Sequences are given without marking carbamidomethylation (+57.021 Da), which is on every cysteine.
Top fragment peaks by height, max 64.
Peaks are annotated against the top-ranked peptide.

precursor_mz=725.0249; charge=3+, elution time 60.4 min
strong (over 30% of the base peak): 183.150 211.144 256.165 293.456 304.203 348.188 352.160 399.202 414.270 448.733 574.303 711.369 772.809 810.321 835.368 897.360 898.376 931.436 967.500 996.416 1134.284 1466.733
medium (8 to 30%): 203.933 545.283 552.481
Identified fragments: [(348.188, "y3 +NSK"), (810.321, "y7"), (897.360, "y8 +S"), (996.416, "y9 +V"), (399.202, "b6^2+"), (448.733, "b7^2+ +V"), (967.500, "b8 +A"), (304.203, "a2"), (183.150, "int PL-28"), (211.144, "int PL")]
Candidates:
1. K[Propionyl]FAQEHVAPLVSSMDENSK | very low
2. [Propionyl]-KFAQEHVAPLVSSMDENSK | very low
The fragments leave the site open.
Measured neutral mass: 2172.053 Da

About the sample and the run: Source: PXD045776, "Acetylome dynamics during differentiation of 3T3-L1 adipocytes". Species of origin: Mus musculus. Sample conditions: strain: 3T3-L1; material: differentiating adipocyte cells; extract: acetyl-lysine peptide immunoaffinity enrichment. The proteins were cleaved with trypsin. Acquired on Q Exactive HF.